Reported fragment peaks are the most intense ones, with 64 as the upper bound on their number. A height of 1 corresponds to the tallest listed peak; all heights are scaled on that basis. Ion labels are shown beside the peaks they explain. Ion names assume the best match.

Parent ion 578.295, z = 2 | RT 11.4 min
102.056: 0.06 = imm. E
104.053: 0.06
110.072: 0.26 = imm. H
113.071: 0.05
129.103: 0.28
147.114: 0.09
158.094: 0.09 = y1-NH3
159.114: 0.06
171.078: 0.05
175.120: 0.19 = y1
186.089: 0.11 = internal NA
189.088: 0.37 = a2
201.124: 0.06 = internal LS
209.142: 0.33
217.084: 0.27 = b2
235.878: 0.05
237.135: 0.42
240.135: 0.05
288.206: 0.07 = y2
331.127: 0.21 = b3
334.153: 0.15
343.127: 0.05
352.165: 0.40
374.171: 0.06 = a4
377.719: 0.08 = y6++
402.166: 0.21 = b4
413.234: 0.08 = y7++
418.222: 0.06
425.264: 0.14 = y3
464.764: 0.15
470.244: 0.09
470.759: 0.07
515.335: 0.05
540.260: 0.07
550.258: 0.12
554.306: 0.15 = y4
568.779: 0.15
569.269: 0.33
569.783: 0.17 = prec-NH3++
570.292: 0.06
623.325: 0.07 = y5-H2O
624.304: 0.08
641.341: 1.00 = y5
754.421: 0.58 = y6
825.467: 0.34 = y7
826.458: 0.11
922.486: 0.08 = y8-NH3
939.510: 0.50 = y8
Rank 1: SENALSEHLR
Probability: 99%
Formula: C47H78N16O18
Calculated mass: 1154.5680 Da
Source protein: Methyl-accepting chemotaxis (MCP) signaling domain protein (DEACI_0302, A0A8S0X739)
Protein's organism: Acididesulfobacillus acetoxydans
Order taken from the database: S1-E2

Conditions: The sample analysed here came from Acididesulfobacillus acetoxydans. Cells sonicated, proteins reduced, alkylated, captured by protein aggregation capture, trypsin digested, C8 cleanup; nanoLC EASY-nLC1000 C18 50 min gradient, Orbitrap Exploris 480 DDA, MaxQuant LFQ. The sample: strain: DSM 29876; material: cells; medium: anoxic basal medium with glycerol and yeast extract; time: mid-exponential phase; treatment: sulfate as electron acceptor (20 mM sulfate). The proteins were cleaved with trypsin. Instrument: Orbitrap Exploris 480 (fragmentation by HCD).